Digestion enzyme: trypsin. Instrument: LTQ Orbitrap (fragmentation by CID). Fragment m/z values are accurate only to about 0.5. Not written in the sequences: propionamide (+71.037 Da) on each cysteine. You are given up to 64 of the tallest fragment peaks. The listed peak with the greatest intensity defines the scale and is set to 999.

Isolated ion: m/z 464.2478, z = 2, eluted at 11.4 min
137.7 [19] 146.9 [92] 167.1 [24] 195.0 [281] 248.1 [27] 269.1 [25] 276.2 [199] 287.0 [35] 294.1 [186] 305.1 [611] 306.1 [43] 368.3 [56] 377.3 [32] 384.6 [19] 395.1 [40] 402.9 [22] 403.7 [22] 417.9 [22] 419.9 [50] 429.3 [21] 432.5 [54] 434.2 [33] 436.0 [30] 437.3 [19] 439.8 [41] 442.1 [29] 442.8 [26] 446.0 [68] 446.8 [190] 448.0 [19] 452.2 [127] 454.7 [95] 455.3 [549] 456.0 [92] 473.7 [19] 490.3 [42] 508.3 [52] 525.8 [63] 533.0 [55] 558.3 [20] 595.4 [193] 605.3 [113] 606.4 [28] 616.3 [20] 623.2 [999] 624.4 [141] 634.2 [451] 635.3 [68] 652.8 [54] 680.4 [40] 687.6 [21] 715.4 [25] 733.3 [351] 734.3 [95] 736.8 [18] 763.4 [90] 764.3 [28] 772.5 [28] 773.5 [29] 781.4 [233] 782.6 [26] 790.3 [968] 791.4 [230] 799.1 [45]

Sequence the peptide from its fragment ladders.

The precursor's neutral mass is 926.481 Da, given m/z 464.2478 and charge 2+.

With water plus a proton (19.018) as the starting point, the y ladder from the C-terminus reads:
y2 248.1: +229.1 = a gap, perhaps D + N, or K/Q + T
y3 305.1: +57.0 = G
y? 634.2: +329.1 = an unassigned stretch
y? 733.3: +99.1 = V
y? 790.3: +57.0 = G
From the final y ion to the whole peptide (MH+): 137.2 = H

b-ion ladder, read starting at the N-terminus, from a single proton (1.007):
b2 195.0: +194.0 = a gap, perhaps G + H, or P + P
b3 294.1: +99.1 = V
b4 395.1: +101.0 = T
b5 508.3: +113.2 = L/I
b6 623.2: +114.9 = D
b8 781.4: +158.2 = a gap, perhaps A + S, or G + T
From: last b ion; to: whole peptide (MH+ - H2O); difference: 128.1 = K/Q

From b 781.4, y 248.1 and the neutral mass: 101.0 = T

Matched to HGVTIDGTK, 926.482 Da calc. The masses do not tell L from I or K from Q, so that choice is not read from the ladders.

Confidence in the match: high
Labelled peaks: 623.2 (b6); 790.3 (y8); 305.1 (y3); 455.3 (p-H2O^2+); 634.2 (y6); 733.3 (y7); 195.0 (b2); 781.4 (b8); 791.4 (y8 M+1); 276.2 (b3-H2O); 294.1 (b3); 624.4 (b6 M+1); 605.3 (b6-H2O); 734.3 (y7 M+1); 456.0 (p-NH3^2+); 763.4 (b8-H2O); 635.3 (y6 M+1); 508.3 (b5); 395.1 (b4); 606.4 (b6-H2O M+1); 764.3 (b8-H2O M+1); 248.1 (y2); 782.6 (b8 M+1); 715.4 (y7-H2O); 167.1 (a2); 616.3 (y6-H2O)